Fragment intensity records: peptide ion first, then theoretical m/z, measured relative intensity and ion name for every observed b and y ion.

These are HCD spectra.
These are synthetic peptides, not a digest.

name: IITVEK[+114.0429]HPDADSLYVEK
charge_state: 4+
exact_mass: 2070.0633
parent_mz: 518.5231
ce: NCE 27
masses: [147.113, 227.175, 269.647, 276.155, 328.223, 375.224, 474.240, 538.287, 568.777, 574.309, 581.956, 615.639, 642.327, 651.371, 653.334, 667.341, 710.857, 738.403, 758.376, 767.399, 822.897, 872.431, 1136.547]
heights: [22, 33, 15, 22, 8, 37, 4, 100, 6, 3, 4, 17, 4, 8, 13, 8, 25, 4, 10, 5, 22, 7, 5]
annotation: ["y1", "b2", "y4 2+", "y2", "b3", "y3", "b12 3+", "y4", "y10 2+", "b9 2+", "y14 3+", "y15 3+", "b16 3+", "y5", "y16 3+", "b11 2+", "b12 2+", "y6", "y12 2+", "b13 2+", "y13 2+", "y14 2+", "y10"]

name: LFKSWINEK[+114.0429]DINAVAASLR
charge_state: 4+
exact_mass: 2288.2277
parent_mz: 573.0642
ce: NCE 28
masses: [175.119, 259.158, 261.160, 308.692, 375.235, 389.255, 445.250, 446.272, 476.287, 505.602, 515.288, 517.309, 534.947, 558.626, 616.378, 636.357, 662.366, 687.415, 688.354, 700.878, 744.896, 757.900, 775.450, 801.458, 801.917, 837.436, 886.970, 889.493, 922.489, 1018.536]
heights: [1, 4, 4, 3, 13, 1, 1, 28, 1, 1, 2, 100, 1, 5, 14, 2, 5, 6, 4, 1, 4, 3, 9, 3, 8, 27, 2, 3, 1, 2]
annotation: ["y1", "y5 2+", "b2", "y6 2+", "y3", "b3", "b7 2+", "y4", "b4", "y13 3+", "y10 2+", "y5", "b12 3+", "b13 3+", "y6", "y11 2+", "b5", "y7", "b10 2+", "y12 2+", "b11 2+", "y13 2+", "b6", "y8", "b12 2+", "b13 2+", "b14 2+", "b7", "b15 2+", "b8"]

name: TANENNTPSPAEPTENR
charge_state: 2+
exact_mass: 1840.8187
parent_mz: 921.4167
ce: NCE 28
masses: [173.092, 175.119, 287.135, 289.162, 416.178, 418.204, 519.252, 530.221, 549.265, 616.305, 644.263, 745.311, 816.385, 835.374, 913.437, 929.396, 1000.469, 1097.522, 1198.570, 1226.528, 1312.613, 1426.656]
heights: [2, 3, 3, 7, 5, 3, 1, 5, 2, 62, 6, 28, 2, 4, 42, 4, 7, 100, 15, 6, 7, 5]
annotation: ["b2", "y1", "b3", "y2", "b4", "y3", "y4", "b5", "y10 2+", "y5", "b6", "b7", "y7", "y15 2+", "y8", "b9", "y9", "y10", "y11", "b12", "y12", "y13"]